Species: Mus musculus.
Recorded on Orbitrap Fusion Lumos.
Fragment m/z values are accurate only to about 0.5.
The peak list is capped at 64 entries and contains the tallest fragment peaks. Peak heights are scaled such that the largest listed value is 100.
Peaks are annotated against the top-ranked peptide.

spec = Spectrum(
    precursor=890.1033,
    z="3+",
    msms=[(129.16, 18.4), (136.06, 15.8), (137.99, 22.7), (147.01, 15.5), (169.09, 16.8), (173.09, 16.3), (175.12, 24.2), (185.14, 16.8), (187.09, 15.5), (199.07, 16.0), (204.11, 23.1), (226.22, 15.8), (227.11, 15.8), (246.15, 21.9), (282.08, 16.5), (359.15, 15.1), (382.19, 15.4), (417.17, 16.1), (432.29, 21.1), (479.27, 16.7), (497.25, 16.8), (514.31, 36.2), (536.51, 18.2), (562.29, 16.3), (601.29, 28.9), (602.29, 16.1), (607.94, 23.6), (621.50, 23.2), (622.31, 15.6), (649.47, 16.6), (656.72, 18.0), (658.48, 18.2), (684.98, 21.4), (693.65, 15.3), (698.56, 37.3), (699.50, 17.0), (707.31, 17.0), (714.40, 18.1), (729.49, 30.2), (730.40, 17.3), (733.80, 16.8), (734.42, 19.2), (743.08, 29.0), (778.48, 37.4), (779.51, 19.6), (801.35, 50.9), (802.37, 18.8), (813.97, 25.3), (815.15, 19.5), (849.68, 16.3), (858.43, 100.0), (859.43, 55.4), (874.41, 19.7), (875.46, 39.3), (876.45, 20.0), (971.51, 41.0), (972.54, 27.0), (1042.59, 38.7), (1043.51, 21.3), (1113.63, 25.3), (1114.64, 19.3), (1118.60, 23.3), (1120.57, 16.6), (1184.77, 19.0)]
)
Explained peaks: 175.12 -> y_1, 246.15 -> y_2, 514.31 -> y_6, 601.29 -> y_7, 714.40 -> y_8, 801.35 -> y_9, 858.43 -> y_10, 971.51 -> y_11, 1042.59 -> y_12, 1113.63 -> y_13, 1184.77 -> y_14, 621.50 -> b_12^2, 707.31 -> b_14^2, 743.08 -> b_15^2, 778.48 -> b_16^2, 813.97 -> b_17^2, 849.68 -> b_18^2, 497.25 -> y_6-NH3, 479.27 -> b_5-H3PO4, 417.17 -> b_8-H3PO4^2, 607.94 -> b_13-H3PO4^2, 658.48 -> b_14-H3PO4^2, 733.80 -> b_15-H2O^2, 729.49 -> b_16-H3PO4^2, 382.19 -> a_4, 802.37 -> y_9 iso1, 859.43 -> y_10 iso1, 972.54 -> y_11 iso1, 1043.51 -> y_12 iso1, 1114.64 -> y_13 iso1
Top hit: GSQHS[+79.9663]PTRPAAAATAAAALGSLSGPGGAR (70%); GSQHSPT[+79.9663]RPAAAATAAAALGSLSGPGGAR (15%); GS[+79.9663]QHSPTRPAAAATAAAALGSLSGPGGAR (15%)
From protein: Glucocorticoid-induced transcript 1 protein (Glcci1, Q8K3I9) | Precursor neutral mass: 2667.288 Da